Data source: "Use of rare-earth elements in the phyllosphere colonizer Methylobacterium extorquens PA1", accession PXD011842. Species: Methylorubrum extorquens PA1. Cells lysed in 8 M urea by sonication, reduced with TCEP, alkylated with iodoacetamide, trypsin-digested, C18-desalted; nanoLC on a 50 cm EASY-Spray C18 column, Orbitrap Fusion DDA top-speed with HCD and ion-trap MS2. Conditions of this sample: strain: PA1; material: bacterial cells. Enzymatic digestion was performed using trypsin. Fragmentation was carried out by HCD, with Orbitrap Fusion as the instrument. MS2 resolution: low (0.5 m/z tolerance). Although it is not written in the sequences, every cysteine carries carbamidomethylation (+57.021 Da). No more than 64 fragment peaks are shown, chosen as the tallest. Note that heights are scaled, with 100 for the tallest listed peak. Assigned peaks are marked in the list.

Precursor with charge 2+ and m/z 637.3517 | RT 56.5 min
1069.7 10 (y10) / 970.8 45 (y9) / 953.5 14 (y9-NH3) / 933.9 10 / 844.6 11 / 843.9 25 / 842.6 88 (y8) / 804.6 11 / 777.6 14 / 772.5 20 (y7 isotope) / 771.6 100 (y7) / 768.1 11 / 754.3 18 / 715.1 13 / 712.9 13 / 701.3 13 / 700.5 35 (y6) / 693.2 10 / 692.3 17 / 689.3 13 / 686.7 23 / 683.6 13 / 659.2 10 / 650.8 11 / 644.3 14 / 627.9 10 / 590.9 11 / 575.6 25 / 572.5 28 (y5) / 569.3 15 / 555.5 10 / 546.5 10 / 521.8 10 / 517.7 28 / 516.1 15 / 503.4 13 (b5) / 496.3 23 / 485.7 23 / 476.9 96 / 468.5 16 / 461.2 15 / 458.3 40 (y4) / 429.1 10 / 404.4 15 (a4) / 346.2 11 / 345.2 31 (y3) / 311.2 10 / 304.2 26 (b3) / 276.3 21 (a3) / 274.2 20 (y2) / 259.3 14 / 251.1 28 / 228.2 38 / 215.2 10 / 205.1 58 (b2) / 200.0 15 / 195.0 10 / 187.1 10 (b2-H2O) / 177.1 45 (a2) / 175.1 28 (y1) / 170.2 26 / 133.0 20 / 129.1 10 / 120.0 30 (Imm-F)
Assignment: GFVQAAQNLAVR
Match confidence: confident
Formula: C56H92N18O16; Precursor mass error: -3.9 ppm; Bond coverage: 10 of 11; Protein: Chaperone protein ClpB (clpB, B7L2I0); Location: 12-23; Organism: Methylorubrum extorquens